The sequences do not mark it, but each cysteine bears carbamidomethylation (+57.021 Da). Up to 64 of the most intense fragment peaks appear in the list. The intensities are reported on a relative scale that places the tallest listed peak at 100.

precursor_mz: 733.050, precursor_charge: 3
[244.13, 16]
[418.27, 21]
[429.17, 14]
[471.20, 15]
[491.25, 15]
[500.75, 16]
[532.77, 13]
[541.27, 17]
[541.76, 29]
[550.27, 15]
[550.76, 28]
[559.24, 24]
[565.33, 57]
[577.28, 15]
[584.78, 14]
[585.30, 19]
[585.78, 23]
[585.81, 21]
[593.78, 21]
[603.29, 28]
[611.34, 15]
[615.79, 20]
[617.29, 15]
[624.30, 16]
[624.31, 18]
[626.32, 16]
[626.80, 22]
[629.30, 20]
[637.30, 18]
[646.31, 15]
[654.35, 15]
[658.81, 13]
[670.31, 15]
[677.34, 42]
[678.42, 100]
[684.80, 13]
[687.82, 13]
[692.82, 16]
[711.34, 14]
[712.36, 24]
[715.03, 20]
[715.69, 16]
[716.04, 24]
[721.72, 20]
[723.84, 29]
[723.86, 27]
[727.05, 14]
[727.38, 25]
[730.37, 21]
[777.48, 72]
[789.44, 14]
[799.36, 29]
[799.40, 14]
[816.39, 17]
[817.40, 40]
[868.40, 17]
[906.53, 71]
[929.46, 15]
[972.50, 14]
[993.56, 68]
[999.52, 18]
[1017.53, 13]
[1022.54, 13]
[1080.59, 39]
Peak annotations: {"y4": 418.27, "y5": 565.33, "y6": 678.42, "y7": 777.48, "y8": 906.53, "y9": 993.56, "y10": 1080.59, "y18^2": 999.52, "b7": 816.39, "b8": 929.46, "b12^2": 646.31, "b7-NH3": 799.36, "b10-H2O^2": 550.27, "b10-NH3^2": 550.76, "b12-H2O^2": 637.30, "precursor-H2O^3": 727.05, "precursor-NH3^3": 727.38, "internal PKFED": 617.29}
Best match: QAPKFEDLSTSSEVLFTGIK
Match confidence: firm, 99%
Mods: none
Chemical formula: C99H157N23O33
Theoretical neutral mass: 2196.1314 Da
Matched intensity: 42%
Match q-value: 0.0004

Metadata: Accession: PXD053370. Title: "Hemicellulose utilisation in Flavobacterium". The sample comes from Flavobacterium sp. F52. Recorded for this sample: strain: DSM2064 (UW101); material: whole cells; medium: minimal A medium with glucose. The sample was digested using trypsin. For these measurements the instrument was Orbitrap Fusion.